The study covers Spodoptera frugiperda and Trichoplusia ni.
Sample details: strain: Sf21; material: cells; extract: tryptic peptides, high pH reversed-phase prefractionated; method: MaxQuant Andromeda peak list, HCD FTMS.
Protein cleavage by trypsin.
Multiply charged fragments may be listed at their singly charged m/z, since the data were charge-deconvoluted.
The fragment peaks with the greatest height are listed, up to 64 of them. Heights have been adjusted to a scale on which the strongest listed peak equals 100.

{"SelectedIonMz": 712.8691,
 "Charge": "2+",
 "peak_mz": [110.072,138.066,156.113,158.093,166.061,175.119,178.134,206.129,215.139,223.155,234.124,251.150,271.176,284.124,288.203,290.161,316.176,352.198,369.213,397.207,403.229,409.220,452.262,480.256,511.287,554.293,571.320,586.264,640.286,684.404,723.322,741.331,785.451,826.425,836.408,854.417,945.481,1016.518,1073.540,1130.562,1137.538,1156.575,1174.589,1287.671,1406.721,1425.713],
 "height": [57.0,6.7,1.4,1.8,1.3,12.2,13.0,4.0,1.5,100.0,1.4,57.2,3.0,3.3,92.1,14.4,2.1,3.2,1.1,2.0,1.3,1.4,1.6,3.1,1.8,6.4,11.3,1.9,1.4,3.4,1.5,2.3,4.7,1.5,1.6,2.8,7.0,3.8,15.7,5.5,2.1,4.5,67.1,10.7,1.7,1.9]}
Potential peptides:
- HITGAC(+57.02)TLPADLR (prob. 99%)
Elemental formula: C60H101N19O19S; Theoretical neutral mass: 1423.7242 Da; Mass error: -0.4 ppm; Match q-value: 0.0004; Residues whose order the peaks leave open: P9-A10
Assignments: 175.119 [y1], 288.203 [y2], 403.229 [y3], 571.320 [y5], 684.404 [y6], 785.451 [y7], 945.481 [y8], 1016.518 [y9], 1073.540 [y10], 1174.589 [y11], 1287.671 [y12], 251.150 [b2], 352.198 [b3], 409.220 [b4], 480.256 [b5], 640.286 [b6], 741.331 [b7], 854.417 [b8], 1137.538 [b11], 158.093 [y1-17], 271.176 [y2-17], 554.293 [y5-17], 1156.575 [y11-18], 723.322 [b7-18], 836.408 [b8-18], 223.155 [a2], 452.262 [a5], 826.425 [a8], 215.139 [internal IT], 284.124 [internal PAD], 397.207 [internal LPAD], 110.072 [H immonium]